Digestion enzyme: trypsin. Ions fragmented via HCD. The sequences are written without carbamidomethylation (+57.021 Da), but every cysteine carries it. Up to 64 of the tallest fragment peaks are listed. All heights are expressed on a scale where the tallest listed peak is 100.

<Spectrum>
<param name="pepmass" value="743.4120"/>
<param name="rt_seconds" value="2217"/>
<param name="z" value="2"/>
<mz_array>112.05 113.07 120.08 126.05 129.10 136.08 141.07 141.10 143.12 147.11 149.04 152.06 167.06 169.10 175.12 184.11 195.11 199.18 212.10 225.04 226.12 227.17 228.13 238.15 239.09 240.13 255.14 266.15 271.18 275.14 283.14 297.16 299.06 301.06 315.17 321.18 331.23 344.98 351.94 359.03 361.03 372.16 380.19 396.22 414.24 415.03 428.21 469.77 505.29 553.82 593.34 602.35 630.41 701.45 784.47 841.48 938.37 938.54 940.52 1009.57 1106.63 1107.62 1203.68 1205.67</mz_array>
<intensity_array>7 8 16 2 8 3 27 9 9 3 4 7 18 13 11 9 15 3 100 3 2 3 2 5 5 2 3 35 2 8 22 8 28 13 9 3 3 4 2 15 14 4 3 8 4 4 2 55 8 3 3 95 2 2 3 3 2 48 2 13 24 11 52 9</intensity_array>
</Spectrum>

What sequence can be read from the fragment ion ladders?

With m/z 743.4120 and charge 2+, the precursor has a neutral mass of 1484.809 Da.

The y ladder begins at 19.018 (water plus a proton) and is read from the C-terminus:
y1 175.12: +156.10 = R
y? 784.47: +609.35 = an unresolved gap
y? 841.48: +57.01 = G
y? 938.54: +97.06 = P
y? 1009.57: +71.03 = A
y? 1106.63: +97.06 = P
y? 1203.68: +97.05 = P
Delta mass, final y ion to intact peptide (MH+): 282.14 = an unresolved gap

From a start of one proton (1.007), the b ions read from the N-terminal end:
b1 141.07: +140.06 = P with the terminal +43.01
b2 212.10: +71.03 = A
b3 283.14: +71.04 = A
b4 380.19: +97.05 = P

Partial sequence: (carb)-PAAPPAPG[gap 609.35]R.

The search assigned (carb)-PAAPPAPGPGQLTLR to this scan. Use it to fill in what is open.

Gap 609.35 -> PGQLTL (609.349)
Its calculated mass is 1484.810 Da, and the precursor gives 1484.809.

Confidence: 99%
Matched peaks: 175.12 [y1], 784.47 [y7], 841.48 [y8], 938.54 [y9], 469.77 [y9++], 1009.57 [y10], 505.29 [y10++], 1106.63 [y11], 553.82 [y11++], 1203.68 [y12], 602.35 [y12++], 141.07 [b1], 212.10 [b2], 283.14 [b3], 380.19 [b4], 271.18 [y2-NH3], 593.34 [y12-H2O++], 113.07 [a1], 184.11 [a2], 255.14 [a3], 141.10 [internal AP-CO], 169.10 [internal AP], 195.11 [internal PP], 226.12 [internal APG], 240.13 [internal AAP], 266.15 [internal APP], 396.22 [internal PGQL]